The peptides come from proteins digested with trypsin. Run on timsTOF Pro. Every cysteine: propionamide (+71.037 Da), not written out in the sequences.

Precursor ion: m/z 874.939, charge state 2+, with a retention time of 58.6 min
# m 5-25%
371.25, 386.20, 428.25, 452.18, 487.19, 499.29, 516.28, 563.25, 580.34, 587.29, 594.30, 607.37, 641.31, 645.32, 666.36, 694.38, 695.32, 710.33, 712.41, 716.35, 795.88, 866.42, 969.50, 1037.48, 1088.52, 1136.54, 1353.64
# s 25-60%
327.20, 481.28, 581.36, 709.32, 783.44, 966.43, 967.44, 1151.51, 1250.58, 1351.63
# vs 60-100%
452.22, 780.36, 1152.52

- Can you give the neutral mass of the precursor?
  Result 1747.863 Da; calc: (m/z − 1.00728) × 2.

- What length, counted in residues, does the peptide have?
  Peptide length = 17 residues.

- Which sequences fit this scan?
  AAALATVNAWAEQTGM(+15.99)K
Probability: 0.99

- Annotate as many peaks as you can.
  452.22 y4, 709.32 y6, 780.36 y7, 966.43 y8, 1037.48 y9, 1151.51 y10, 1250.58 y11, 1351.63 y12, 327.20 b4, 499.29 b6, 712.41 b8, 783.44 b9, 969.50 b10, 563.25 y5-NH3, 645.32 y6-CH4SO, 481.28 b6-H2O, 580.34 b7-H2O, 694.38 b8-H2O, 866.42 precursor-NH3 2+, 386.20 internal ATVN, 967.44 y8 isotope, 1152.52 y10 isotope

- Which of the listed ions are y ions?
  y4, y6, y7, y8, y9, y10, y11 and y12.

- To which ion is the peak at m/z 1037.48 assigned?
  The ion y9 accounts for m/z 1037.48: the last 9 residues (AWAEQTGMK), charge 1+.

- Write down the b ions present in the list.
  b4, b6, b8, b9 and b10.

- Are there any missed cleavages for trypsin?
  Zero.